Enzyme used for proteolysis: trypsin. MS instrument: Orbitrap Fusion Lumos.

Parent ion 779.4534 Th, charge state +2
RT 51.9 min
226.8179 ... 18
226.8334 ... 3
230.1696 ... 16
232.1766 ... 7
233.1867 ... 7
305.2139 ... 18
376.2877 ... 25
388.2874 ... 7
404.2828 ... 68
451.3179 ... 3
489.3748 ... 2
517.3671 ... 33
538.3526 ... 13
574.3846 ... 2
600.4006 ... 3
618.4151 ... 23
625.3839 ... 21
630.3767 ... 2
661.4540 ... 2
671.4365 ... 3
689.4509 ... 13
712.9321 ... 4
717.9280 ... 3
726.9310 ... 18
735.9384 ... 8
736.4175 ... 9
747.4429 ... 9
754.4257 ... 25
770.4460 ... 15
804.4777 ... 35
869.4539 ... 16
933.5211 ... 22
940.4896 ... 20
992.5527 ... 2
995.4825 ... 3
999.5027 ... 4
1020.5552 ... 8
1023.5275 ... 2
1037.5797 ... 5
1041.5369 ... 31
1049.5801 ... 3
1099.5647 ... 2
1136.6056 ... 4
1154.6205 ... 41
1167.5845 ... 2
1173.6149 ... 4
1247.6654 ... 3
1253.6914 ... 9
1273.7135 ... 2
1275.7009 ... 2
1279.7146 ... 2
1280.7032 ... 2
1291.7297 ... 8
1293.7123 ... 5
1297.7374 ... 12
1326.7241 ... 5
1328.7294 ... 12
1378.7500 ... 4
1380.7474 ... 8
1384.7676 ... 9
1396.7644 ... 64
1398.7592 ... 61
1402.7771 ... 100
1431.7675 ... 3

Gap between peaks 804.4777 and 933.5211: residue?
The gap comes to 129.0434. The residue that fits is glutamate (E), residue mass 129.0426.

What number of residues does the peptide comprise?
A total of 9 residues.

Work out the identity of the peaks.
538.3526 -> y2 | 625.3839 -> y3 | 754.4257 -> y4 | 869.4539 -> y5 | 940.4896 -> y6 | 1041.5369 -> y7 | 1154.6205 -> y8 | 404.2828 -> b1 | 517.3671 -> b2 | 618.4151 -> b3 | 689.4509 -> b4 | 804.4777 -> b5 | 933.5211 -> b6 | 1020.5552 -> b7 | 726.9310 -> b8++ | 736.4175 -> y4-H2O | 1023.5275 -> y7-H2O | 1136.6056 -> y8-H2O | 600.4006 -> b3-H2O | 671.4365 -> b4-H2O | 717.9280 -> b8-H2O++ | 376.2877 -> a1 | 489.3748 -> a2 | 661.4540 -> a4 | 992.5527 -> a7 | 770.4460 -> precursor-H2O++ | 305.2139 -> cleaved tag

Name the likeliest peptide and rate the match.
- [+304.2071]-VLTADESK[+304.2071]S - firm, 99%

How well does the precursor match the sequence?
The calculated value is m/z 779.4526, and the resulting error is +1.0 ppm.

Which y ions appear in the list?
y2, y3, y4, y5, y6, y7 and y8.

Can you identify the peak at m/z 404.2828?
m/z 404.2828 = b1; the first residue (V), charge 1+.